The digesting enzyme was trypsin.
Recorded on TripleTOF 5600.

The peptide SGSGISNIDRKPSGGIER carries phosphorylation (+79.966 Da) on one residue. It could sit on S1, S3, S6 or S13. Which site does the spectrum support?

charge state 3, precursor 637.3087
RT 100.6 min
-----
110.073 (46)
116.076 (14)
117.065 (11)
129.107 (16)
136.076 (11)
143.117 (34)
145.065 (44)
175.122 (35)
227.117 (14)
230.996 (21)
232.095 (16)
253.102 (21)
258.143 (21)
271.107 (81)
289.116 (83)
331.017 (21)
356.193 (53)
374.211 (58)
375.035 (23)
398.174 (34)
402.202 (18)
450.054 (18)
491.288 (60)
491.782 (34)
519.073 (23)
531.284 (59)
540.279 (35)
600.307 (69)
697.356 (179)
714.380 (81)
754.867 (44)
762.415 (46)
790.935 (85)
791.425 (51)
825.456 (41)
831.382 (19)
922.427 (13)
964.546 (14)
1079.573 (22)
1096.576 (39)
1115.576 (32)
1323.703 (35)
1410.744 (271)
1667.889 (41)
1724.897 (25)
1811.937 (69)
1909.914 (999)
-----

The site is S13: SGSGISNIDRKPS(+79.97)GGIER. Ion evidence (y7 2+ at 398.174, y9 2+ at 540.279 and b11 at 1115.576) fits S13, not S6. Agreement with b4 at 289.116, y9 2+ at 540.279 and y13 2+ at 754.867 is found for S13 but not for S3. With the modification on S13 there is a fit to b4 at 289.116, y9 2+ at 540.279 and y13 2+ at 754.867; with it on S1 there is not.

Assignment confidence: 99%
Peak assignments:
175.122	y1
531.284	y5
398.174	y7 2+
540.279	y9 2+
754.867	y13 2+
232.095	b3
289.116	b4
402.202	b5
831.382	b9
1115.576	b11
600.307	y6-H3PO4
697.356	y7-H3PO4
825.456	y8-H3PO4
491.288	y9-H3PO4 2+
1096.576	y10-H3PO4
1323.703	y12-H3PO4
1410.744	y13-H3PO4
762.415	y14-H3PO4 2+
790.935	y15-H3PO4 2+
1667.889	y16-H3PO4
1724.897	y17-H3PO4
271.107	b4-H2O
117.065	a2
1909.914	prec